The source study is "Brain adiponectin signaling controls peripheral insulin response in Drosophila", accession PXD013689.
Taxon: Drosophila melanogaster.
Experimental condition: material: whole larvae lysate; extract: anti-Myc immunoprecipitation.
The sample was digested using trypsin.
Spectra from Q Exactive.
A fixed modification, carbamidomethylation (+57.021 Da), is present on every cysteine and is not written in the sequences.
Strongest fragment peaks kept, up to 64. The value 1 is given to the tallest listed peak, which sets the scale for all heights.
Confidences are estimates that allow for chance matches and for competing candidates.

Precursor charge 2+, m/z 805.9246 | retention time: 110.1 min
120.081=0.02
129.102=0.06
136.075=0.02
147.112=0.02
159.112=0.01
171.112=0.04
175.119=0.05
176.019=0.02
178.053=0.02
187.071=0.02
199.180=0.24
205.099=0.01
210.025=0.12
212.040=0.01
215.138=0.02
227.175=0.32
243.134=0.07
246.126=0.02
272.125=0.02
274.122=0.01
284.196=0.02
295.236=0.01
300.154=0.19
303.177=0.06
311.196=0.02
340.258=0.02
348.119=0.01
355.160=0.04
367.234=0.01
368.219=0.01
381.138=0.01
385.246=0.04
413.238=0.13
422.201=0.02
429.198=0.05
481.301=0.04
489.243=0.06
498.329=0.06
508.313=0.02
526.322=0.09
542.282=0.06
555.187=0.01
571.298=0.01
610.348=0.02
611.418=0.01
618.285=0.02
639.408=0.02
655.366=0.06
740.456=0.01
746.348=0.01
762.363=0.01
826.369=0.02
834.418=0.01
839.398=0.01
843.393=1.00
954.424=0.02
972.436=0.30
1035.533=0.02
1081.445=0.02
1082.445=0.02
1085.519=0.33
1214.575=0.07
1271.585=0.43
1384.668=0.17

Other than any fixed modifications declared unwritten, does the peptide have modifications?
Negative.

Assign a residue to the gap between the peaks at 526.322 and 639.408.
The spacing of 113.086 matches leucine or isoleucine (L/I), whose residue mass is 113.084.

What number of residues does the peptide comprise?
Residue count: 14.

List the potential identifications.
LLLGELEPQEGEQR 99%

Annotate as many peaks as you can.
171.112 -> int(LG); 175.119 -> y1+; 187.071 -> int(GE); 199.180 -> a2+; 215.138 -> int(EL-CO); 227.175 -> b2+; 243.134 -> int(EL); 284.196 -> int(LLG); 300.154 -> int(LGE); 303.177 -> y2+; 340.258 -> b3+; 355.160 -> int(EPQ); 413.238 -> int(LLGE); 422.201 -> y7++; 429.198 -> int(GELE); 489.243 -> y4+; 498.329 -> a5+; 508.313 -> b5-H2O+; 526.322 -> b5+; 618.285 -> y5+; 639.408 -> b6+; 746.348 -> y6+; 826.369 -> y7-NH3+; 843.393 -> y7+; 954.424 -> y8-H2O+; 972.436 -> y8+; 1085.519 -> y9+; 1271.585 -> y11+; 1384.668 -> y12+

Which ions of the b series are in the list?
b2, b3, b5 and b6.